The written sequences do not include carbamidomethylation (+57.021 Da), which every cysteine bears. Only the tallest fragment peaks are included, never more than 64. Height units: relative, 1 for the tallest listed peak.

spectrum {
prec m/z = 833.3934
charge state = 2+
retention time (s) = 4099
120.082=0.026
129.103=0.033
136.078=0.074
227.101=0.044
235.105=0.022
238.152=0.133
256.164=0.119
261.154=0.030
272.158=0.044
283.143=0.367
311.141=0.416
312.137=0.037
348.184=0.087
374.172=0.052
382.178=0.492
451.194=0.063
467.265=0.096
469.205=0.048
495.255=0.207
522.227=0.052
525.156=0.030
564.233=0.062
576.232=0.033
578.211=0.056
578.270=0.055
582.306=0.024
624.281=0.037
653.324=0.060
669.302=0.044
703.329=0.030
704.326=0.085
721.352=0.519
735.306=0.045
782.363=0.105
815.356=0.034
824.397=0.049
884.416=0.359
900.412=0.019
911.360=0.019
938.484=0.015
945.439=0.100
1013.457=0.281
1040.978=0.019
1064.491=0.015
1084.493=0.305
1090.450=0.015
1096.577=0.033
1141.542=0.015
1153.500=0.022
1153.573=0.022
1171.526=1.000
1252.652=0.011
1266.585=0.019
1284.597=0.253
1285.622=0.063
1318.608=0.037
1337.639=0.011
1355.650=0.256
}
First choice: FYAISAEYPEFSNK (secure)
Modifications: none
Formula: C79H108N16O24
Error: +0.0 ppm
Measured neutral mass: 1664.772 Da
Fragment assignments: 261.15: y_2, 348.18: y_3, 721.35: y_6, 884.42: y_7, 1013.46: y_8, 1084.49: y_9, 1284.60: y_11, 1355.65: y_12, 311.14: b_2, 382.18: b_3, 495.26: b_4, 653.32: b_6, 782.36: b_7, 945.44: b_8, 1171.53: b_10, 1318.61: b_11, 129.10: y_1-H2O, 703.33: y_6-H2O, 704.33: y_6-NH3, 1266.59: y_11-H2O, 1337.64: y_12-H2O, 1153.50: b_10-H2O, 283.14: a_2, 467.27: a_4, 824.40: precursor-H2O^2, 227.10: int PE, 272.16: int AIS, 374.17: int PEF, 120.08: imm F, 136.08: imm Y

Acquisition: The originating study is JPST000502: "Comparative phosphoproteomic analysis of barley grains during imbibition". Sample conditions: organism: Hordeum vulgare; strain: Golden Promise; material: embryo; extract: phosphopeptide enrichment (HAMMOC, titania). The digest was prepared with trypsin. Mass spectrometer used: TripleTOF 5600.